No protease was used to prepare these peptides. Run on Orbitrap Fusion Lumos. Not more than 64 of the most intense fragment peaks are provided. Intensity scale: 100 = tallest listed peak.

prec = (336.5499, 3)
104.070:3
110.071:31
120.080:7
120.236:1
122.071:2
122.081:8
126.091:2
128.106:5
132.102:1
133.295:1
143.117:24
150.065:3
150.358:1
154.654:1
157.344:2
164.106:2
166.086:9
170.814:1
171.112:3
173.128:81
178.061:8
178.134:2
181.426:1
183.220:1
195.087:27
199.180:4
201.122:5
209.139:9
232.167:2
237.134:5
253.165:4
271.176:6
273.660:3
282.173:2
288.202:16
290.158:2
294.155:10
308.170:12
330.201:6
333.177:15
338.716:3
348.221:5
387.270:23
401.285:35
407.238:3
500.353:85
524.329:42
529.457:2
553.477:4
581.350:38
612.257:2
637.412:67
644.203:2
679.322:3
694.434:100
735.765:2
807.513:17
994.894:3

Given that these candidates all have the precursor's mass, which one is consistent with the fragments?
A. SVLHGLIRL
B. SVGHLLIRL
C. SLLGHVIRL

Answer C: SLLGHVIRL. The counts of b and y ions that match are 3 for A, 3 for B and 8 for C.

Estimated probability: 90%
Could also be: LSLLGHVIR (5%)
Annotation, taking the likeliest candidate: 694.43 -> y6, 500.35 -> y4, 173.13 -> a2, 637.41 -> y5, 401.29 -> y3, 110.07 -> H immonium, 195.09 -> internal GH, 143.12 -> internal LG-28, 807.51 -> y7, 288.20 -> y2, 308.17 -> internal LGH, 294.16 -> internal GHV, 209.14 -> internal HV-28, 271.18 -> y2-17, 201.12 -> b2, 237.13 -> internal HV, 171.11 -> internal LG, 407.24 -> internal LGHV, 132.10 -> y1